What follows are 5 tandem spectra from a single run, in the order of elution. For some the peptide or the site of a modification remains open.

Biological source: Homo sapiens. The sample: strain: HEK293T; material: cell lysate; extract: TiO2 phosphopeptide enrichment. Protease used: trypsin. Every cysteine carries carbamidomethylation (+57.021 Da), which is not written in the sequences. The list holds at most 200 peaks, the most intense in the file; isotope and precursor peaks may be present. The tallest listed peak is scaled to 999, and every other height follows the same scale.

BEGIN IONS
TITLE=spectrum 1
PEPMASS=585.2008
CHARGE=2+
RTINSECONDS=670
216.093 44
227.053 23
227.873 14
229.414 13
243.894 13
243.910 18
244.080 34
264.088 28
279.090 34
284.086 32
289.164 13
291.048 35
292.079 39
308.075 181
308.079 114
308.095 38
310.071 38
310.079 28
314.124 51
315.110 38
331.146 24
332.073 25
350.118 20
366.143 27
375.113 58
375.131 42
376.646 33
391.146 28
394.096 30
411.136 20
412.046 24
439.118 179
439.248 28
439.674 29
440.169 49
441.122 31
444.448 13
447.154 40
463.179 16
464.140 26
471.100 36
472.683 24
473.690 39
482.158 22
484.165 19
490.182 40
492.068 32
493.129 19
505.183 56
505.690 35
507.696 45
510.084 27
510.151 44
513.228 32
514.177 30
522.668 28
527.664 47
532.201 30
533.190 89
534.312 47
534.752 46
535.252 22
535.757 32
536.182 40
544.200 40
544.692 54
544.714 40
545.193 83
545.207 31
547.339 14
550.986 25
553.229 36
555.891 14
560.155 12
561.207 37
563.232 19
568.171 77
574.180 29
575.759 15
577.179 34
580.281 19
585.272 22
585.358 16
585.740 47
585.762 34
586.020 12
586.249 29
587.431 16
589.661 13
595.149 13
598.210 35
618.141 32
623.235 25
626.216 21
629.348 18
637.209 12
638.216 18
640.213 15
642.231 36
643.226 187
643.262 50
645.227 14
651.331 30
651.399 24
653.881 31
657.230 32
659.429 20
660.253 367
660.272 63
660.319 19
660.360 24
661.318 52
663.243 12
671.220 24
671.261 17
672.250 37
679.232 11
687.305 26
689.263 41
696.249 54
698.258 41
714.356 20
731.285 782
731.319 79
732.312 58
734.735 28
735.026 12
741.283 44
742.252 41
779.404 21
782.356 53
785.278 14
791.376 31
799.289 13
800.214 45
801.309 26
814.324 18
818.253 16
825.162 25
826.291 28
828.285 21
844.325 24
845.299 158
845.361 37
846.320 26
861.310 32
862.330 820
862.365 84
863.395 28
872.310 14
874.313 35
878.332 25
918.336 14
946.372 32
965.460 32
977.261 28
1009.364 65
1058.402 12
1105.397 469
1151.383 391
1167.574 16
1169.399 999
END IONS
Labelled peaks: 289.164 [y2] | 308.075 [b2] | 331.146 [internal MAQ] | 350.118 [internal M[Oxidation]MA] | 366.143 [y5++] | 439.118 [b3] | 482.158 [a4] | 505.183 [y7++] | 505.690 [y7++ isotope] | 510.151 [b4] | 532.201 [y3] | 638.216 [b5] | 643.226 [y4-NH3] | 660.253 [y4] | 731.285 [y5] | 845.299 [y6-NH3] | 862.330 [y6] | 977.261 [b7-H2O] | 1009.364 [y7] | 1169.399 [parent]
Peptide matches:
#1 CM[Oxidation]MAQY[Phospho]NR (confident, 99%)

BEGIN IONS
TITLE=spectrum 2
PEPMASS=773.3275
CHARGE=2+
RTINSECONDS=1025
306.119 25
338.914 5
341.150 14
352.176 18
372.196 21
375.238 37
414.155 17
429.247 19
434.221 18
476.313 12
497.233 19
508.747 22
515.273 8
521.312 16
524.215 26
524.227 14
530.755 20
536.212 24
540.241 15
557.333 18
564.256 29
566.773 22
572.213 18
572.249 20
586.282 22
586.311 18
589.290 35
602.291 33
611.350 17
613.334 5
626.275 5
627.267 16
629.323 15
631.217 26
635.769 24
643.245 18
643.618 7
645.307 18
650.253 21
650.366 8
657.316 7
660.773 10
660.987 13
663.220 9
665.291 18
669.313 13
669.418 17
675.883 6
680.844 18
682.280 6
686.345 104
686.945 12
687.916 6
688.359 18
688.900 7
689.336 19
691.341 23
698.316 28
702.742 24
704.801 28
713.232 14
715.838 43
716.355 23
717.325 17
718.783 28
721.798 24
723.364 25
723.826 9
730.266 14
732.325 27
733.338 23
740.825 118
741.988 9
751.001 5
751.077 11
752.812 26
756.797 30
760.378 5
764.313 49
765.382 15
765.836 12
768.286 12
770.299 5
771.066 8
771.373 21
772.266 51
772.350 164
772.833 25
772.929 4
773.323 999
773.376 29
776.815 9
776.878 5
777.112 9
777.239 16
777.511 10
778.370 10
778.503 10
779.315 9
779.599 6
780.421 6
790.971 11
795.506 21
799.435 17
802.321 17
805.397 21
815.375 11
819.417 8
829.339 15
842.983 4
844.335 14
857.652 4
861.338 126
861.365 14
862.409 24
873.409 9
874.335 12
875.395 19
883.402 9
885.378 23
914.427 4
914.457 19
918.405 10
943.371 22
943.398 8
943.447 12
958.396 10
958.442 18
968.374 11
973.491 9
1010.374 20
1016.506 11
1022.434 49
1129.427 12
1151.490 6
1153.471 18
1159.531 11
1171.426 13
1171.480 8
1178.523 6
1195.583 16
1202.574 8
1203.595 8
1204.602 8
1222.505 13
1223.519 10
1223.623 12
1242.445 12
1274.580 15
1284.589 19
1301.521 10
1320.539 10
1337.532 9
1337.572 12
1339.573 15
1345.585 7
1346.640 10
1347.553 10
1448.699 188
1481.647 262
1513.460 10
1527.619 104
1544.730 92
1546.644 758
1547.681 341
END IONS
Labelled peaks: 306.119 [b3-H2O] | 375.238 [y3] | 524.215 [b5] | 660.773 [y11-NH3++] | 704.801 [y12++] | 717.325 [y5] | 764.313 [parent-H2O++] | 773.323 [parent++] | 875.395 [y7] | 958.442 [y8-CH4SO] | 1022.434 [y8] | 1151.490 [y9] | 1171.426 [b10] | 1222.505 [y10] | 1320.539 [y11-NH3] | 1337.532 [y11]
Peptide matches:
#1 HADAEM[Oxidation]TGY[Phospho]VVTR (probable, 85%)

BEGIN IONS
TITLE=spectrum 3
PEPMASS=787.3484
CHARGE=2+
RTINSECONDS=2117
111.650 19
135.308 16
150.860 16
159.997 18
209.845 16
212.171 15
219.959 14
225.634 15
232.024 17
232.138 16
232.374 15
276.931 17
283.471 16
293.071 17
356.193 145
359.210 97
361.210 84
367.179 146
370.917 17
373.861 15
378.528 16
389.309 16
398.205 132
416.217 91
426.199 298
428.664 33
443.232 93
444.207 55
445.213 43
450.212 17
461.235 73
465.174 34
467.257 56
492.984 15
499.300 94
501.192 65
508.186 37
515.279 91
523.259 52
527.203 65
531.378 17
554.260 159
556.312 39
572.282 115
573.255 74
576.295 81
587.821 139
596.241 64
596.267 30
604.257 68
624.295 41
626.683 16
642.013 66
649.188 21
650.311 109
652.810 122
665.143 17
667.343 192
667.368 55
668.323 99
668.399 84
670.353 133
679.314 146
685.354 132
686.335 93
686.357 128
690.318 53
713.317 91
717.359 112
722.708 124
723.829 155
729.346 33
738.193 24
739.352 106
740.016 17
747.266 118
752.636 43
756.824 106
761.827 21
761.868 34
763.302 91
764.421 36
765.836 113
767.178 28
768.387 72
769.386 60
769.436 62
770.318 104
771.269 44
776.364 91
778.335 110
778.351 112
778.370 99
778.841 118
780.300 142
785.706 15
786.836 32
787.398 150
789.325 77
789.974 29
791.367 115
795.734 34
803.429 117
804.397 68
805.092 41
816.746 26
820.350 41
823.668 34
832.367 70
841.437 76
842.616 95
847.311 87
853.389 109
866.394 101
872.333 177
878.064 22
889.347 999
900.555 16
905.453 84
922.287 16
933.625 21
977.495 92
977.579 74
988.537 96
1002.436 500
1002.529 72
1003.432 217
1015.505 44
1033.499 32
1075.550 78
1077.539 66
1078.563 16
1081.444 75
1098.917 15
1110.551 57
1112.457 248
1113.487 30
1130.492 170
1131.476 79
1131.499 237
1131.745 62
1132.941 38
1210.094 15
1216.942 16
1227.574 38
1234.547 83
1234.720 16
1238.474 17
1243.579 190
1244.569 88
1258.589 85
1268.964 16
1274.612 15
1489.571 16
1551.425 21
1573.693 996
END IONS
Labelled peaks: 356.193 [internal NLQ] | 359.210 [y3] | 416.217 [a4] | 426.199 [b4-H2O] | 444.207 [b4] | 554.260 [b5-H2O] | 667.343 [b6-H2O] | 668.323 [b6-NH3] | 679.314 [y11++] | 685.354 [b6] | 690.318 [y6-H3PO4] | 768.387 [b7-H2O] | 769.386 [b7-H2O isotope] | 771.269 [y6-NH3] | 778.351 [parent-H2O++] | 778.841 [parent-NH3++] | 791.367 [y7-H3PO4] | 889.347 [y7] | 1002.436 [y8] | 1003.432 [y8 isotope] | 1130.492 [y9] | 1131.499 [y9 isotope] | 1243.579 [y10] | 1573.693 [parent]
Peptide matches:
#1 ESNLQLTDFS[Phospho]PSR (probable, 95%)

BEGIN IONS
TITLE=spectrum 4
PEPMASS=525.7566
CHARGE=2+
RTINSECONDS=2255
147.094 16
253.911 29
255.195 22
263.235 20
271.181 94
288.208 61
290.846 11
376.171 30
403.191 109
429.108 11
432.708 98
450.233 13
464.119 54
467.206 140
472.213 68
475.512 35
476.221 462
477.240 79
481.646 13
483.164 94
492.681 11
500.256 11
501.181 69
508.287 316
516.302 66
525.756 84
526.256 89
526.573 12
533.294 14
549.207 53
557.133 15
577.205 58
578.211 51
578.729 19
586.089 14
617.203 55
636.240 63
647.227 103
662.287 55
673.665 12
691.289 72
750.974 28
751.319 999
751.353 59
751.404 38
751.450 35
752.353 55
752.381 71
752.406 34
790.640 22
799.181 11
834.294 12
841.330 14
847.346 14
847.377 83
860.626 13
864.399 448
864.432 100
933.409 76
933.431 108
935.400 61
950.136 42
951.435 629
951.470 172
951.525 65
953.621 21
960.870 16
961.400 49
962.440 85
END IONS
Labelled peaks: 271.181 [y2-NH3] | 288.208 [y2] | 376.171 [y5++] | 432.708 [y6++] | 464.119 [internal Y[Phospho]GY] | 467.206 [y7-H2O++] | 476.221 [y7++] | 508.287 [y4] | 525.756 [parent++] | 526.256 [parent++ isotope] | 577.205 [internal LY[Phospho]GY] | 751.319 [y5] | 847.377 [y6-NH3] | 864.399 [y6] | 933.431 [y7-H2O] | 951.435 [y7]
Peptide matches:
#1 VSLY[Phospho]GYLR (confident, 99%)

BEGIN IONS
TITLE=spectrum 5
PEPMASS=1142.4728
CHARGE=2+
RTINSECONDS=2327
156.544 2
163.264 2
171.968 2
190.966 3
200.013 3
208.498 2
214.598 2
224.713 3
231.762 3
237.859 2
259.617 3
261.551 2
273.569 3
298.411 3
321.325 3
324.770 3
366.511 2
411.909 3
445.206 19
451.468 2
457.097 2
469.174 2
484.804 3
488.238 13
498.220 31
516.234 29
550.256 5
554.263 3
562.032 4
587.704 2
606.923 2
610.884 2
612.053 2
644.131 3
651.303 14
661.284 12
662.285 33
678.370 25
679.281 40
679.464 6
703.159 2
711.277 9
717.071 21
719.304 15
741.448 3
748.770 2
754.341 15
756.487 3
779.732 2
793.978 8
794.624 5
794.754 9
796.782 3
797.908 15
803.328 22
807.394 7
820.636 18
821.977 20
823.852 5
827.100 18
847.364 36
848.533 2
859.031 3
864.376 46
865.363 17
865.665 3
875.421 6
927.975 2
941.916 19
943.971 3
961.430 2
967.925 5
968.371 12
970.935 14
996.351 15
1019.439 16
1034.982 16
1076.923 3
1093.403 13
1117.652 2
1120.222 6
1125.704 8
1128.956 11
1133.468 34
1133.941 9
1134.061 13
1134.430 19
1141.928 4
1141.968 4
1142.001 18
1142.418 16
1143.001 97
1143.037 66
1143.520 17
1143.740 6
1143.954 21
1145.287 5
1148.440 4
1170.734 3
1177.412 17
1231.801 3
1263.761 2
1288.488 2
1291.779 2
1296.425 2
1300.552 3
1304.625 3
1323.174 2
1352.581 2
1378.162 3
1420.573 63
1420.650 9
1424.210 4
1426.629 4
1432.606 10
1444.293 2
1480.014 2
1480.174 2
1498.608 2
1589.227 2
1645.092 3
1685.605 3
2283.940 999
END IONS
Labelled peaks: 498.220 [b5-H2O] | 516.234 [b5] | 661.284 [b6-H2O] | 678.370 [y5] | 679.281 [b6] | 754.341 [y13-H3PO4++] | 803.328 [y13++] | 847.364 [b8-NH3] | 864.376 [b8] | 961.430 [b9] | 1133.468 [b11] | 1133.941 [parent-NH3++] | 1134.430 [y8-NH3] | 1420.573 [y11] | 2283.940 [parent]
Peptide matches:
#1 ESEGLYGQPGDET[Phospho]YQDIFR (likely, 70%)
#2 ESEGLYGQPGDETY[Phospho]QDIFR (unlikely, 20%)
Too few site-determining ions to place the modification firmly.